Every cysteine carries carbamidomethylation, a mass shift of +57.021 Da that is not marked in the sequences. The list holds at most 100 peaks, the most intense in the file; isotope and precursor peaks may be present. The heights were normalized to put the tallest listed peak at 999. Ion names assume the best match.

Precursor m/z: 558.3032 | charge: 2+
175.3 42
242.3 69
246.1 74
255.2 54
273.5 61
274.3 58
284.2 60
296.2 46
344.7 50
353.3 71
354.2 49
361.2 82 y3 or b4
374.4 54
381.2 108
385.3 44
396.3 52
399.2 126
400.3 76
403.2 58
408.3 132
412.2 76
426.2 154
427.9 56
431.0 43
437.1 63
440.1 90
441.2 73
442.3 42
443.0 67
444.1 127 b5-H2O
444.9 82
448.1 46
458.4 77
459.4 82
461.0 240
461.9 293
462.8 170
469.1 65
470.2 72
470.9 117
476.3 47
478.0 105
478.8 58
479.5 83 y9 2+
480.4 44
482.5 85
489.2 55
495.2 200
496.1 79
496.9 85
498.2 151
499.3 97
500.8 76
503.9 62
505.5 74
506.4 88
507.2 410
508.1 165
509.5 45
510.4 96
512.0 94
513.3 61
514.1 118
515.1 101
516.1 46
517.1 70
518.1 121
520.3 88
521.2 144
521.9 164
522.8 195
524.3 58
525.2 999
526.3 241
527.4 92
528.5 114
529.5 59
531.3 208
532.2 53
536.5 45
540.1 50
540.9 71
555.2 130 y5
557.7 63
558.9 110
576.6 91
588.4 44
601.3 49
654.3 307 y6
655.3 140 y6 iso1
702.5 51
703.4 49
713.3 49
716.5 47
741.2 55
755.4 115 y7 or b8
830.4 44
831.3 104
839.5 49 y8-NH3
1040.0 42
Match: SATTTVPPSVR - 0.99
Modifications: none
Molecular formula: C47H82N14O17
Precursor mass error: -5.7 ppm
Share of listed intensity explained: 10%
Bonds covered: 3 of 10
Source protein: Formate dehydrogenase iron-sulfur subunit (fdoH, Q88QK1)
Protein positions: 10-20
Species: Pseudomonas putida

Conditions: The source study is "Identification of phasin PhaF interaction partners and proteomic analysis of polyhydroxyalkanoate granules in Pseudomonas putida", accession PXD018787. organism=Pseudomonas putida KT2440. Recorded for this sample: strain: KT2440; material: PHA granules; medium: M63 nitrogen-limited minimal medium with 15 mM sodium octanoate; time: 24 hours; extract: glycerol gradient granule isolation. The sample was digested using trypsin. MS2 spectra: CID, acquired on LTQ Orbitrap Velos. The fragment scans are low resolution (about ±0.5 m/z).